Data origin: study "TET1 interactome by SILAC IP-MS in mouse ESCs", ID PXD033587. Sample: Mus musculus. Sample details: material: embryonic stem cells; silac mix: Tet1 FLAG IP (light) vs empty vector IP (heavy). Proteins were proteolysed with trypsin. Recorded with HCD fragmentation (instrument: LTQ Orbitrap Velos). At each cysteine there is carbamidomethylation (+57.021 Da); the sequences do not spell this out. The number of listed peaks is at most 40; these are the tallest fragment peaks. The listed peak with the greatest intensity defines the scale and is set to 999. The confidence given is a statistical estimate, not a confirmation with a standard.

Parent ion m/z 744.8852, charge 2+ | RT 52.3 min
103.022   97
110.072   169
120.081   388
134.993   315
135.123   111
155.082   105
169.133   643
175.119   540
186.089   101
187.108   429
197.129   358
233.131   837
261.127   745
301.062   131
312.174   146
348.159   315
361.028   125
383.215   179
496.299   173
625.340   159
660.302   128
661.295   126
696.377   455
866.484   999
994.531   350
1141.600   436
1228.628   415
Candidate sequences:
#1 M[+15.9949]LSFQGLAELAHR (99%)
Elemental formula: C65H105N19O19S
Calculated monoisotopic mass: 1487.7555 Da
Intensity explained: 75%
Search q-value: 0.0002
Protein: UDP-N-acetylglucosamine--peptide N-acetylglucosaminyltransferase 110 kDa subunit (Ogt, Q8CGY8)
Protein positions: 18-30
Peak labels:
| m/z | ion |
|---|---|
| 866.484 | y8 |
| 233.131 | a2 |
| 261.127 | b2 |
| 175.119 | y1 |
| 696.377 | y6 |
| 1141.600 | y10 |
| 1228.628 | y11 |
| 120.081 | immonium F |
| 197.129 | b2-CH4SO |
| 994.531 | y9 |
| 348.159 | b3 |
| 383.215 | y3 |
| 496.299 | y4 |
| 110.072 | immonium H |
| 625.340 | y5 |
| 312.174 | y2 |
| 186.089 | int(QG) |